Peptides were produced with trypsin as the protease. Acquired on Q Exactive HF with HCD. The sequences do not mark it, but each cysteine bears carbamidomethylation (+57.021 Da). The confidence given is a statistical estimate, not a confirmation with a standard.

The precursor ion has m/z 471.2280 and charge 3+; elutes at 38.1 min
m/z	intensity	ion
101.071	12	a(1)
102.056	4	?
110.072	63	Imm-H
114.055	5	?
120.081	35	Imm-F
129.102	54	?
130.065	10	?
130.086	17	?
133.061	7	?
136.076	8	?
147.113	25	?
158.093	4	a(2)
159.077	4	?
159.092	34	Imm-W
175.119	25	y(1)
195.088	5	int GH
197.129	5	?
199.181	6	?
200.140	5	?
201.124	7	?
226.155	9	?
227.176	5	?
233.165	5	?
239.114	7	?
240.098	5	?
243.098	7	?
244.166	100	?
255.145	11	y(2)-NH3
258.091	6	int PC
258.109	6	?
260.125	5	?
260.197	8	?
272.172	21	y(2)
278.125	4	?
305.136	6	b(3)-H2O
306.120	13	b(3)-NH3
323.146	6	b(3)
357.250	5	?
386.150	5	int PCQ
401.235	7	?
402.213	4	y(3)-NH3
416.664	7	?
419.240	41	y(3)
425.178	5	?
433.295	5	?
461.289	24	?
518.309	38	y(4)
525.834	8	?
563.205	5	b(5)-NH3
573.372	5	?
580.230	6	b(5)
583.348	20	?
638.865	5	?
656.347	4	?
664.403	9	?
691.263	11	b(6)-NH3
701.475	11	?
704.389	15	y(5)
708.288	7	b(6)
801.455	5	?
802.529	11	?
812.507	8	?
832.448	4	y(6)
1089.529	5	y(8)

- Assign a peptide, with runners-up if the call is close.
  QGHPCQWVFPR
P(correct): 0.99

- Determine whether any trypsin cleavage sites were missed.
  No, none.

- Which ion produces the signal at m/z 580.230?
  m/z 580.230 is labelled b(5), which refers to the first 5 residues (QGHPC), charge 1+.

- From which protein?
  E3 ubiquitin-protein ligase RNF213 (Rnf213, E9Q555), residues 4247 to 4257.

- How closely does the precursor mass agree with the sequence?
  theoretical_mz=471.2278; error=+0.5 ppm.